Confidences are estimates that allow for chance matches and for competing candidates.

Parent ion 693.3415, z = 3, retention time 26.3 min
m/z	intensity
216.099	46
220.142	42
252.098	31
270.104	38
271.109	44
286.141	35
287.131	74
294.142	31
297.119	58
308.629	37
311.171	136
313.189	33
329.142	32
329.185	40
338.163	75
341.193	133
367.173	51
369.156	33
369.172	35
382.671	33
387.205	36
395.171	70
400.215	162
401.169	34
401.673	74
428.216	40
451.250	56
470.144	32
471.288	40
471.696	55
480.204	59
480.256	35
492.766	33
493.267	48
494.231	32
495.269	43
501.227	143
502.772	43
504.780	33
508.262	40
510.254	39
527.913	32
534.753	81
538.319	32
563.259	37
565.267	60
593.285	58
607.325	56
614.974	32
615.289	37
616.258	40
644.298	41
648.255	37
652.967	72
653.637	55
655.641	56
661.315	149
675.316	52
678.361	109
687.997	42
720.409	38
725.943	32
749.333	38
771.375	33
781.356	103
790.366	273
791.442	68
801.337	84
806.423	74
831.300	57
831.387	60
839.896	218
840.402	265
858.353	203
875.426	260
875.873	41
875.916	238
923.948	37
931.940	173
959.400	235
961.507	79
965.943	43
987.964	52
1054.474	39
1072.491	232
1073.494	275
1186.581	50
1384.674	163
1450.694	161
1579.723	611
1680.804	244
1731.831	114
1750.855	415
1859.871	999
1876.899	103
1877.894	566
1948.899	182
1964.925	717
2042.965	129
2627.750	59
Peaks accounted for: 341.193 [y3], 501.227 [y4], 616.258 [y5], 308.629 [y5^2+], 801.337 [y7], 401.169 [y7^2+], 858.353 [y8], 959.400 [y9], 480.204 [y9^2+], 1072.491 [y10], 593.285 [y11^2+], 1450.694 [y14], 1579.723 [y15], 790.366 [y15^2+], 839.896 [y16^2+], 875.426 [y17^2+], 1877.894 [y18], 1964.925 [y19], 329.185 [b3], 400.215 [b4], 471.696 [y9-NH3^2+], 1054.474 [y10-H2O], 781.356 [y15-H2O^2+], 831.387 [y16-NH3^2+], 1731.831 [y17-H2O], 1859.871 [y18-H2O], 311.171 [b3-H2O], 216.099 [internal SQ], 286.141 [internal VEG], 428.216 [internal QAVE], 470.144 [internal DC[Carbamidomethyl]HG], 840.402 [y16^2+ iso1], 1073.494 [y10 iso1]
Candidate: LSQAVEGAHLLTGGQDC[Carbamidomethyl]HGK
Estimated confidence: confident
Molecular formula: C86H140N28O30S; Monoisotopic mass: 2077.0011 Da; Precursor error: +0.8 ppm; Backbone bonds with an ion: 14 of 19; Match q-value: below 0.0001; From protein: Triosephosphate isomerase (tpiA, Q9A733); Location: 56-75; Observed mass: 2077.003 Da; Stretches of unproven order: G7-H9, G14-Q15, H18-K20

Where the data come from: This one is from Caulobacter vibrioides NA1000. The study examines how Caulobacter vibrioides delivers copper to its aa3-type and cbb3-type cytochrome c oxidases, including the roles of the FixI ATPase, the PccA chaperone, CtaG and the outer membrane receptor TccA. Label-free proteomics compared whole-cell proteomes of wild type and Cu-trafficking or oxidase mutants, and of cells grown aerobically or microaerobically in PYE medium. Digestion: trypsin. Mass spectrometer: timsTOF Pro.